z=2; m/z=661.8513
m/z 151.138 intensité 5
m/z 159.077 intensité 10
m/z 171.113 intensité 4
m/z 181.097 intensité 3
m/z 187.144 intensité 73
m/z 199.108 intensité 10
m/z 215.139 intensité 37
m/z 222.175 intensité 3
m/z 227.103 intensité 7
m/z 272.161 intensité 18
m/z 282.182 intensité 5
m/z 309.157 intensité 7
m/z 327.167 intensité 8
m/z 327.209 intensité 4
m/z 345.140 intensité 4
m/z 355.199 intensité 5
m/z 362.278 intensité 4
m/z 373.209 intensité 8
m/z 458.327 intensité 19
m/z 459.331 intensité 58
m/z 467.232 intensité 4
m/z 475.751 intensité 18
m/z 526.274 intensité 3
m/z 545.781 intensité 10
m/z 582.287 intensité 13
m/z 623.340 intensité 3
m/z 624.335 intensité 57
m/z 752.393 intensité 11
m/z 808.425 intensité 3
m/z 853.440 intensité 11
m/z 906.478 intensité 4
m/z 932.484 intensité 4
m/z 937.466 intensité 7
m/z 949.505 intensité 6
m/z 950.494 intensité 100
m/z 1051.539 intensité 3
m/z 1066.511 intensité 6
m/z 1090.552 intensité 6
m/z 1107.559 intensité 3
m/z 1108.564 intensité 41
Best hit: TLGTPTQPGSTPR[Label:13C(6)15N(4)]
Match probability: 99%
Other contenders: nothing close
Elemental formula: C49[13C]6H93N13[15N]4O20
Monoisotopic mass: 1321.6865 Da
Precursor mass error: +1.1 ppm
Matched intensity: 75%
Neutral mass: 1321.688 Da
Residues whose order the peaks leave open: T1-L2, P5-T6, P8-G9, S10-T11, P12-R13
Peak identities: 159.077: internal GT, 171.113: internal LG, 181.097: internal TP-H2O, 187.144: a2, 199.108: internal TP, 215.139: b2, 272.161: b3, 282.182: y2, 309.157: internal PTQ-H2O, 327.167: internal PTQ, 355.199: b4-H2O, 373.209: b4, 475.751: y9++, 526.274: y10++, 545.781: y11-H2O++, 624.335: y6, 752.393: y7, 853.440: b9, 932.484: y9-H2O, 950.494: y9, 1051.539: y10, 1090.552: y11-H2O, 1108.564: y11

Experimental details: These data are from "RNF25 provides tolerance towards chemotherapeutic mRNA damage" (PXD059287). Source species: Homo sapiens. The sample was digested using trypsin. Acquisition: HCD on Q Exactive Plus.